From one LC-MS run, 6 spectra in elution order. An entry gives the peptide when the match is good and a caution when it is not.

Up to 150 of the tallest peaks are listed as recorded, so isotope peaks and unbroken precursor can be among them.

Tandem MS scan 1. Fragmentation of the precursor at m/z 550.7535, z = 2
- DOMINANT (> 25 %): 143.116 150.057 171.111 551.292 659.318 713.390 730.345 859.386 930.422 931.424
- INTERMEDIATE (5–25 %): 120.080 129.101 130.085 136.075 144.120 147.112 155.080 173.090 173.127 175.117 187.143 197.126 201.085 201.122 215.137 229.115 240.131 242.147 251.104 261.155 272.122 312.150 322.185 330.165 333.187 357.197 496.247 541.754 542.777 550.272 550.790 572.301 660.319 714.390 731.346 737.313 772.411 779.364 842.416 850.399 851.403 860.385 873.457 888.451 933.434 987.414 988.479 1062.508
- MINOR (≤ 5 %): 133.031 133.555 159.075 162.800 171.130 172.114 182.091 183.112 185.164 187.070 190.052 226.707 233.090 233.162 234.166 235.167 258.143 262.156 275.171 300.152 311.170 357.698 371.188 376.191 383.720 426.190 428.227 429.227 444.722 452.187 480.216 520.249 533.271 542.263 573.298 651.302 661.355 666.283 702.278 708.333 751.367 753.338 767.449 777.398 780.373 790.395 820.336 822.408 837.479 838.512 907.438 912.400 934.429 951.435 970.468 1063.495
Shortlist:
* IGEVHDGAATM | 75%
* LGEVHDGAATM | 25%
The sequence fits with Ile and with Leu.
Interpreted peaks, taking the likeliest candidate: a2 at 143.12; b2 at 171.11; y1 at 150.06; b9 at 850.40; y2 at 251.10; b8 at 779.36; b9 13C at 851.40; b10-H2O at 933.43; parent-H2O^2 at 541.75; y10 at 987.41; a2 13C at 144.12; b10 at 951.44; a8 at 751.37; b8 13C at 780.37; b2 13C at 172.11; b3 at 300.15; a9 at 822.41; b10-H2O 13C at 934.43; b6 at 651.30; y7 at 702.28; b7 at 708.33; y2-H2O at 233.09

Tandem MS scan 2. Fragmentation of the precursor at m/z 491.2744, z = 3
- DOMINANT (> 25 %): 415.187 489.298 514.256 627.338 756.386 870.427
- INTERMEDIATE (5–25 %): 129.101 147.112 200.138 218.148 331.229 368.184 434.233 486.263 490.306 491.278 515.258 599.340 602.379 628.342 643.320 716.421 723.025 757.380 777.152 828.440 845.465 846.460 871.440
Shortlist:
* REEVIENLGTIAK | 99%
Interpreted peaks: b4 at 514.26; b5 at 627.34; y5 at 489.30; b7 at 870.43; b3 at 415.19; b6 at 756.39; a4 at 486.26; b4 13C at 515.26; y2 at 218.15; y6 at 602.38; y1 at 147.11; b5 13C at 628.34; y5 13C at 490.31; y7 at 716.42; y8 at 845.47; y8-NH3 at 828.44; y2-H2O at 200.14; a5 at 599.34; y3 at 331.23; y1-H2O at 129.10

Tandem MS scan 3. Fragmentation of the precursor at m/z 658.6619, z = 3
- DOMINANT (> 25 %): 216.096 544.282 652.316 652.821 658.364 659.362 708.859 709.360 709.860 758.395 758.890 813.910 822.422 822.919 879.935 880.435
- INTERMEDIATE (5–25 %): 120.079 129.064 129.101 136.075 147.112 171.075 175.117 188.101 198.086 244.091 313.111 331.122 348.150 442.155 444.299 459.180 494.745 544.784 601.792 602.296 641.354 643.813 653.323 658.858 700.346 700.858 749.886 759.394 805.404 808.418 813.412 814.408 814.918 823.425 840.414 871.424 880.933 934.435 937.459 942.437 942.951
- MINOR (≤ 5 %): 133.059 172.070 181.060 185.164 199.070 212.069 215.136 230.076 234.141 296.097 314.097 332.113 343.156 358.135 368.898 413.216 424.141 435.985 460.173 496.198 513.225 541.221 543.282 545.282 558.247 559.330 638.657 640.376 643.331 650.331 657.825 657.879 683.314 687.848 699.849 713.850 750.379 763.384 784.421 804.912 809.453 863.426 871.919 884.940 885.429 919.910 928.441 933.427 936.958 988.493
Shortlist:
* TNDQVLTDVYHEDLRR | 99%
Interpreted peaks: y11^2 at 708.86; y11^2 13C at 709.36; y12^2 at 758.40; y14^2 at 879.94; y14^2 13C at 880.44; y10^2 at 652.32; y8^2 at 544.28; b2 at 216.10; y13^2 at 822.42; y13^2 13C at 822.92; y11^2 13C2 at 709.86; y10^2 13C at 652.82; y13-NH3^2 at 813.91; y1 at 175.12; y8^2 13C at 544.78; b3 at 331.12; y14^2 13C2 at 880.93; y13-NH3^2 13C at 814.41; y13^2 13C2 at 823.43; y3 at 444.30; y9^2 at 601.79; DQ internal at 244.09; y14-NH3^2 at 871.42; b4-NH3 at 442.16; y12-NH3^2 at 749.89; b4 at 459.18; y11-NH3^2 at 700.35; y13-H2O^2 at 813.41; y10^2 13C2 at 653.32; b3-H2O at 313.11; b2-H2O at 198.09; y15^2 13C at 937.46; y7^2 at 494.75; a2 at 188.10; y10-NH3^2 at 643.81; imm. Y at 136.08; y9^2 13C at 602.30; y7 at 988.49; y14-NH3^2 13C at 871.92; y8^2 13C2 at 545.28; b3-NH3 at 314.10; b2-NH3 at 199.07; y11-H2O^2 at 699.85; y15^2 at 936.96; b5-NH3 at 541.22; NDQ internal at 358.14; y6^2 at 413.22; b5 at 558.25; LT internal at 215.14; ND internal at 230.08; y4 at 559.33; DQV internal at 343.16; y15-NH3^2 at 928.44

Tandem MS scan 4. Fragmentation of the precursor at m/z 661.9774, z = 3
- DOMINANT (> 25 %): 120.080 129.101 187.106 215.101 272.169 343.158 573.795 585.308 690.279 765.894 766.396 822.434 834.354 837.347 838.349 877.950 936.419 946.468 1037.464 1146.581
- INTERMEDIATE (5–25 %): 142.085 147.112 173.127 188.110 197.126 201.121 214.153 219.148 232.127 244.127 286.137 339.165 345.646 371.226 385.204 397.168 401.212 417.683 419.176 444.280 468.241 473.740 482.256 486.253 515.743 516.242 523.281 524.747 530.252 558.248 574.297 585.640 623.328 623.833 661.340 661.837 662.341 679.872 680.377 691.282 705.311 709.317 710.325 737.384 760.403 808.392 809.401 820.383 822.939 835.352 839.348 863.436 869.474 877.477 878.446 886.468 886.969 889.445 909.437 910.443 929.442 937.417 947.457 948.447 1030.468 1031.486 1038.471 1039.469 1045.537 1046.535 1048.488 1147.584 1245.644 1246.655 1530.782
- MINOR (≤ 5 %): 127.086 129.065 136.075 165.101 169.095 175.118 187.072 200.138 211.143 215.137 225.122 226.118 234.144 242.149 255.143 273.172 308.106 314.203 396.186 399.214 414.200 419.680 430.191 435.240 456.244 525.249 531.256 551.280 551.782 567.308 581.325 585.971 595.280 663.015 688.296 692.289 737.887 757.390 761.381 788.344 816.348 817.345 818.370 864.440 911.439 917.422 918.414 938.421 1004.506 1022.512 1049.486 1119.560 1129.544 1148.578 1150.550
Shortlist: unassigned

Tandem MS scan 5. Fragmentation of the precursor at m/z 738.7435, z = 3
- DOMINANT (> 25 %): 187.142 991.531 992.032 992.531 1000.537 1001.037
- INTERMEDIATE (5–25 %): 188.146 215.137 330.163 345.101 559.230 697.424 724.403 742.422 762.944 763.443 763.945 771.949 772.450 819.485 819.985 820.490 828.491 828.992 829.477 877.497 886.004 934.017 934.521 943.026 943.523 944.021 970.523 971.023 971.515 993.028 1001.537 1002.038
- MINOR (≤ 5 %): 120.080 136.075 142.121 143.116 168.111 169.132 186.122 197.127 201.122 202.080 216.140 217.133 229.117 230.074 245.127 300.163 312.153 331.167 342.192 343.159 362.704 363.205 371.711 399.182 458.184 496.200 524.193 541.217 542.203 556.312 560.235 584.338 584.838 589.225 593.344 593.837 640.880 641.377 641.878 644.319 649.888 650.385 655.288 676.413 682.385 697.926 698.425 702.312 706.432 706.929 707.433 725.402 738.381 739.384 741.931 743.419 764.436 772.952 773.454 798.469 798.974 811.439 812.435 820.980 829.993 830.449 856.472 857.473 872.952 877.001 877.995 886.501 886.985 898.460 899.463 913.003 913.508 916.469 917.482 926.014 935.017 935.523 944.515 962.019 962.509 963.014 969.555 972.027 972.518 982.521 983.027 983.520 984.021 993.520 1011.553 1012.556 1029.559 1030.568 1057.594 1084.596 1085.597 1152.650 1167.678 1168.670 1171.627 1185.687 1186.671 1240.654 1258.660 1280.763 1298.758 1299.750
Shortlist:
* TEVILSC(cam)LLSITDQVLLPSL | 35%
Interpreted peaks: b3 at 330.16; b9 at 1029.56; b9-H2O at 1011.55; b8-H2O at 898.46; b8 at 916.47; y11 at 1185.69; y11-H2O at 1167.68; b9-H2O 13C at 1012.56; y12 at 1298.76; b9 13C at 1030.57; b8-H2O 13C at 899.46; b3 13C at 331.17; b3-H2O at 312.15; y12-H2O at 1280.76; y2-H2O at 201.12

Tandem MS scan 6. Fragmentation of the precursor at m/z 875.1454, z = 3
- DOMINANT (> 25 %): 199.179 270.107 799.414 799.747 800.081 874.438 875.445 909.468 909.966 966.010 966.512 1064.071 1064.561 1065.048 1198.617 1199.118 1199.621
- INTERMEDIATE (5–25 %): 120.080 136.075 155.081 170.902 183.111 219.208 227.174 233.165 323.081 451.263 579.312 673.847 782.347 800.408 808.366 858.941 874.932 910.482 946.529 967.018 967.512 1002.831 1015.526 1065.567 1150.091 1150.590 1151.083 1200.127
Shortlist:
* ILPGDPVLTLAGEERDPAVLDYLR with an M+1 precursor | 90%
Interpreted peaks: y22^3 13C at 799.75; y22^2 13C at 1199.12; y19^2 at 1064.07; y22^3 at 799.41; y22^2 13C2 at 1199.62; y22^3 13C2 at 800.08; PGD internal at 270.11; y22^2 at 1198.62; y16^2 13C at 909.97; a2 at 199.18; y16^2 at 909.47; y17^2 13C at 966.51; y17^2 at 966.01; y21^2 at 1150.09; b2 at 227.17; imm. Y at 136.08; y21^2 13C at 1150.59; y21^2 13C2 at 1151.08; y15^2 at 858.94; y22^3 13C3 at 800.41; y11^2 at 673.85; y17^2 13C2 at 967.02; y8 at 946.53; y22^2 13C3 at 1200.13; y3 at 451.26; PGDPVL internal at 579.31; y17^2 13C3 at 967.51

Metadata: Enzyme used for proteolysis: trypsin. Tandem mass spectra were obtained on Orbitrap Exploris 480 by means of HCD fragmentation.